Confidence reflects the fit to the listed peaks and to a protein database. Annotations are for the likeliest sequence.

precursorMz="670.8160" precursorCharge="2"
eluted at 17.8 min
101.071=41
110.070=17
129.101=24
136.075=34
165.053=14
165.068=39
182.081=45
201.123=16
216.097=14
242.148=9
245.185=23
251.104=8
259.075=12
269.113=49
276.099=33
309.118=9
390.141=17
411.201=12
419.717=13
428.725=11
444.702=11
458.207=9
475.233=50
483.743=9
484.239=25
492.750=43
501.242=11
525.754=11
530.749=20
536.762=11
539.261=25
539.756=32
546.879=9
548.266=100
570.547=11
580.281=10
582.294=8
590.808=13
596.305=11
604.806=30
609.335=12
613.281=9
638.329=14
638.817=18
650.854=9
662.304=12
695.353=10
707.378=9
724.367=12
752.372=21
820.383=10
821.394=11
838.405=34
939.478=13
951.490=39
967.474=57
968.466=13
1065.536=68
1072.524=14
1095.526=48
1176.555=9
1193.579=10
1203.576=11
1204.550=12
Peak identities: y(1) at 182.081, y(2) at 269.113, y(5) at 609.335, y(6) at 724.367, y(7) at 838.405, y(8) at 951.490, y(9) at 1065.536, y(10) at 1193.579, b(2) at 276.099, b(3) at 390.141, b(7)²⁺ at 444.702, b(8)²⁺ at 501.242, b(9) at 1072.524, b(9)²⁺ at 536.762, b(10)²⁺ at 580.281, y(2)-H2O at 251.104, y(7)-H2O at 820.383, y(7)-NH3 at 821.394, y(10)-NH3 at 1176.555, b(2)-NH3 at 259.075, precursor-CH4SO²⁺ at 638.817, precursor-NH3²⁺ at 662.304, imm. Q at 101.071, imm. Y at 136.075
Top candidate: M(ox)QNLNDRLASY
Posterior probability: 0.99
PTMs: oxidation on M1 | Chemical formula: C55H89N17O20S | Theoretical neutral mass: 1339.6190 Da | Mass error: -1.2 ppm | Cleavages seen: 10 of 10 | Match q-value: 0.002 | Precursor neutral mass: 1339.617 Da | Cleavage: one end was not made by the enzyme | Residues whose order the peaks leave open: none

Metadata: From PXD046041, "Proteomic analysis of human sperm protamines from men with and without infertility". organism=Homo sapiens. Conditions of this sample: material: sperm; extract: acid-extracted protamines, gel bands of protamine 1 and 2. Protease used: chymotrypsin. The spectra were recorded on Orbitrap Fusion Lumos.